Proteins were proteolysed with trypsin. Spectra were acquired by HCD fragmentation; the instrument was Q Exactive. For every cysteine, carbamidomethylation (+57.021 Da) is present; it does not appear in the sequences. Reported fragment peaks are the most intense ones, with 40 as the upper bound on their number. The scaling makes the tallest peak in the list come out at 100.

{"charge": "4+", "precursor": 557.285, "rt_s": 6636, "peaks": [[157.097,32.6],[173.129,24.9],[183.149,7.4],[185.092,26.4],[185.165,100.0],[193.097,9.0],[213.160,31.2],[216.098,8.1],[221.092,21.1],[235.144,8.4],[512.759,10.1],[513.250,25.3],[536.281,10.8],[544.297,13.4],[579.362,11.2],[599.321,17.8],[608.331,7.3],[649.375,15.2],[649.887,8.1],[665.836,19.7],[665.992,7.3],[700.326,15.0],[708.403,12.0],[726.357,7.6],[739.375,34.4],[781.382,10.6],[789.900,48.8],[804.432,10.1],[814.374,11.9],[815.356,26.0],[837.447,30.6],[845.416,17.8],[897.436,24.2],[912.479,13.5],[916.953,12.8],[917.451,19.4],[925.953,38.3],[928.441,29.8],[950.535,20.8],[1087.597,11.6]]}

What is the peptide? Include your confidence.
{"LVYGSQTFDQHLEELYRK": 0.99}

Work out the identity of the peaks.
185.165 [a2]; 789.900 [y12^2+]; 925.953 [y15^2+]; 739.375 [y11^2+]; 213.160 [b2]; 837.447 [y6]; 897.436 [y14^2+]; 221.092 [int YG]; 950.535 [y7]; 665.836 [y10^2+]; 917.451 [y15-NH3^2+]; 599.321 [y9-H2O^2+]; 845.416 [y13-NH3^2+]; 544.297 [y8^2+]; 916.953 [y15-H2O^2+]; 708.403 [y5]; 1087.597 [y8]; 579.362 [y4]; 781.382 [y12-NH3^2+]; 193.097 [int YG-CO]; 216.098 [int SQ]; 608.331 [y9^2+]

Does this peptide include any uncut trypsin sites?
Yes: after R17 (1 in all).

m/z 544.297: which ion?
mz=544.297; ion=y8^2+; description=the last 8 residues (HLEELYRK), charge 2+

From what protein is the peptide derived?
Twitching mobility protein (pilU, O67906), residues 314 to 331.